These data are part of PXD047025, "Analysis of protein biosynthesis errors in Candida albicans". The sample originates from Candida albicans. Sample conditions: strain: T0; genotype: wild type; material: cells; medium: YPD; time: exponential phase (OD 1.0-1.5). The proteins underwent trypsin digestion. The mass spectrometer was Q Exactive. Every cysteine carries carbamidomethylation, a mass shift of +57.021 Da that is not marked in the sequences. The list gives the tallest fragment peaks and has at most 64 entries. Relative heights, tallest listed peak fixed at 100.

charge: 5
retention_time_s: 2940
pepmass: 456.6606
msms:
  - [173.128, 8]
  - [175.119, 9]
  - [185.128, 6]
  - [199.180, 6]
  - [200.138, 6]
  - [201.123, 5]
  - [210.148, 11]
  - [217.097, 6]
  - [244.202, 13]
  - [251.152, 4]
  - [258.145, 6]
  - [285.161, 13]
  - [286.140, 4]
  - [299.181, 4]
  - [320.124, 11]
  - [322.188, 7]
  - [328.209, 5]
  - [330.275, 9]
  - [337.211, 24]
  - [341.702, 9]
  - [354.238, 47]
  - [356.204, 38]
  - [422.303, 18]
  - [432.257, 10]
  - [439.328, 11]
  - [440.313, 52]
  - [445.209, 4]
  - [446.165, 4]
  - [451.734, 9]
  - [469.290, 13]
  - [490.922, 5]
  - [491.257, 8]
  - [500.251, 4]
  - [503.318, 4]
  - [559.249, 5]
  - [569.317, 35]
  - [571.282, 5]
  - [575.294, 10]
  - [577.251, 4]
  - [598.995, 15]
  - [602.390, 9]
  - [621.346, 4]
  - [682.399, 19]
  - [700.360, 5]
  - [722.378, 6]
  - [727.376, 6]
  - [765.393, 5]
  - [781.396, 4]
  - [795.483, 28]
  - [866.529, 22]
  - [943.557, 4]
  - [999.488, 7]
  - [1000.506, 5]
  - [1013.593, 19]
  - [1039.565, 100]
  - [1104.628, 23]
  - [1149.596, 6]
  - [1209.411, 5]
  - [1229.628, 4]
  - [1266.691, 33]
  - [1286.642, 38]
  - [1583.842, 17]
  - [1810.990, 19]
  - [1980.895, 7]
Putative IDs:
* RAAGLADRLDLNFALIHKER, confident
PTMs: none; Molecular formula: C100H167N33O28; Theoretical neutral mass: 2278.2658 Da; Matched intensity: 45%; Backbone bonds with an ion: 11 of 19; Species: Candida albicans; Neutral mass: 2278.267 Da
Labelled peaks: 175.119 y1; 185.128 internal-LA; 251.152 internal-IH; 258.145 internal-KE; 285.161 y4 2+; 299.181 b3; 328.209 a4; 341.702 y5 2+; 356.204 b4; 432.257 y3; 469.290 b5; 569.317 y4; 682.399 y5; 795.483 y6; 866.529 y7; 1013.593 y8; 1039.565 b10; 1266.691 b12; 1810.990 y15